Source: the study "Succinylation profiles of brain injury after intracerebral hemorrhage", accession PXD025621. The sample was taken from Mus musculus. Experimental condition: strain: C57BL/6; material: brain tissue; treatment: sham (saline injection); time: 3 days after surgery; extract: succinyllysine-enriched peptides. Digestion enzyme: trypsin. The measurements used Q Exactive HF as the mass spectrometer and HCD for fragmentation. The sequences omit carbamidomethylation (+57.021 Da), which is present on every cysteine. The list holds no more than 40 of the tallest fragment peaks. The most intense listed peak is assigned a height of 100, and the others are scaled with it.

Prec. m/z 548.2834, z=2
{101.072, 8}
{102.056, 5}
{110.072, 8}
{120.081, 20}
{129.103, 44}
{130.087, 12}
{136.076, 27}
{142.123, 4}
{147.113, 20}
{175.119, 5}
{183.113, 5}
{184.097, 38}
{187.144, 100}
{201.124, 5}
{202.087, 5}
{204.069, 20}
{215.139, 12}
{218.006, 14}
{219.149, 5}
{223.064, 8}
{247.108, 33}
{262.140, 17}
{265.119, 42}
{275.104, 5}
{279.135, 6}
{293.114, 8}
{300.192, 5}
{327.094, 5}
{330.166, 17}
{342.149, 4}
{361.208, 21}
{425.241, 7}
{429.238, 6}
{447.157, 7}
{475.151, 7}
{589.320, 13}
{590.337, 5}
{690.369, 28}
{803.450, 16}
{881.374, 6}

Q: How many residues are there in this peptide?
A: The peptide has 8 residues.

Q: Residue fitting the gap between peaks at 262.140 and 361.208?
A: Difference 99.068, in line with valine (V) (residue mass 99.068).

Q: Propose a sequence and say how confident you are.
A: EYLTK[Succinyl]VDK
How sure: 0.99

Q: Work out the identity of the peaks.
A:
- y(1)-H2O, 129.103
- a(2), 265.119
- y(5), 690.369
- Y immonium, 136.076
- y(3), 361.208
- y(1), 147.113
- y(2), 262.140
- y(6), 803.450
- y(4), 589.320
- y(1)-NH3, 130.087
- b(2), 293.114
- int. TK[Succinyl]V, 429.238
- b(2)-H2O, 275.104
- a(1), 102.056

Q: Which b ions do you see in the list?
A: b2.

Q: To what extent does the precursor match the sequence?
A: Error +2.5 ppm vs. calculated m/z 548.2821.

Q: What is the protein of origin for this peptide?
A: Clathrin heavy chain 1 (Cltc, Q68FD5), residues 1605 to 1612; number of other genes with the same peptide: 1.